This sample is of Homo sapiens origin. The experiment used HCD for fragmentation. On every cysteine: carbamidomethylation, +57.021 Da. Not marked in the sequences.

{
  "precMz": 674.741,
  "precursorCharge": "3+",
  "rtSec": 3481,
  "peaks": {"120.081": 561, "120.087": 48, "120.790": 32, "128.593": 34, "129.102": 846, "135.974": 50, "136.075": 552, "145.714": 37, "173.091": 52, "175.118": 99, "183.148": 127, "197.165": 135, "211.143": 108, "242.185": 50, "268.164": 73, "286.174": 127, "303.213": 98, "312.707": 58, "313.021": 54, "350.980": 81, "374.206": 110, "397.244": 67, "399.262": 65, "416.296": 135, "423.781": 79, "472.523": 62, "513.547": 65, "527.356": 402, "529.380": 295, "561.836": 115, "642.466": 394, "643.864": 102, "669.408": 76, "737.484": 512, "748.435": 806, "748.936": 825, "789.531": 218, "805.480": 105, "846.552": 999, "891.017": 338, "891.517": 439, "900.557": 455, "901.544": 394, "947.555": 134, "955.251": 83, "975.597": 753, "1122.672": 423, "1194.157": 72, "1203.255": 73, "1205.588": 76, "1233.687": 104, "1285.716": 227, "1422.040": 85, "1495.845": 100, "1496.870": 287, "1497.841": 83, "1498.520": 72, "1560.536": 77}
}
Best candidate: KITALPLYFEGFLLIKR, 99%
Modified residues: none
Chemical formula: C100H160N22O22
Explained intensity: 77%
Backbone bonds with an ion: 14 of 16
From protein: Signal-transducing adaptor protein 1 (STAP1, Q9ULZ2)
Location: 20-36
Protein's organism: Homo sapiens
Neutral mass: 2021.201 Da
Residues the ladder does not order: T3-L5
Identified fragments:
175.12: y1 +R
303.21: y2 +K
416.30: y3 +I
529.38: y4 +L
642.47: y5 +L
789.53: y6 +F
846.55: y7 +G
423.78: y7²⁺
975.60: y8 +E
1122.67: y9 +F
561.84: y9²⁺
1285.72: y10 +Y
1495.85: y12 +PL
748.44: y12²⁺
891.02: y15²⁺ +TAL
947.56: y16²⁺ +I
242.19: b2 +KI
527.36: b5 +TAL
312.71: b6²⁺ +P
737.48: b7 +L
900.56: b8 +Y
1233.69: b11 +FEG
397.24: b4-NH3
173.09: int. TA
183.15: int. LP-CO
211.14: int. LP
268.16: int. ITA-H2O
286.17: int. ITA
374.21: int. PLY
399.26: int. ITAL
120.08: F immonium
136.08: Y immonium
748.94: y12²⁺ M+1
891.52: y15²⁺ M+1